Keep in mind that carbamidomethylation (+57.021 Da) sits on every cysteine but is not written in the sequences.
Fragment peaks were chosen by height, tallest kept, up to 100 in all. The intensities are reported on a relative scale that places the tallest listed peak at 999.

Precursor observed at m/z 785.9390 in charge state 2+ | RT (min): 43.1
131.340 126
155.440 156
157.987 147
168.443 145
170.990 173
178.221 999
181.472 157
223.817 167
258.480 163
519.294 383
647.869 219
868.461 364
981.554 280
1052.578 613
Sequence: YLK[GG]ALGIHQTGQK
Match probability: 90%
Mods: a diglycine remnant of ubiquitin on K3
Elemental formula: C70H115N21O20
Calculated mass: 1569.8627 Da
Precursor mass error: +0.5 ppm
Bond coverage: 4 of 12
From protein: Transcriptional regulator QRICH1 (QRICH1, Q2TAL8)
Organism: Homo sapiens
Observed mass: 1569.863 Da
Order taken from the database: Y1-L2, G6-K13
Peak labels:
- 519.294: b3
- 647.869: y11 2+
- 868.461: y8
- 981.554: y9
- 1052.578: y10

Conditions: Sampled organism(s): Homo sapiens. Conditions of this sample: strain: HEK293T; material: cells; genotype: mysterin RING finger mutant (H4014N) overexpression; extract: K-ε-GG ubiquitin remnant peptide enrichment. Protease: trypsin. Mass spectrometer Orbitrap Fusion Lumos, fragmentation HCD.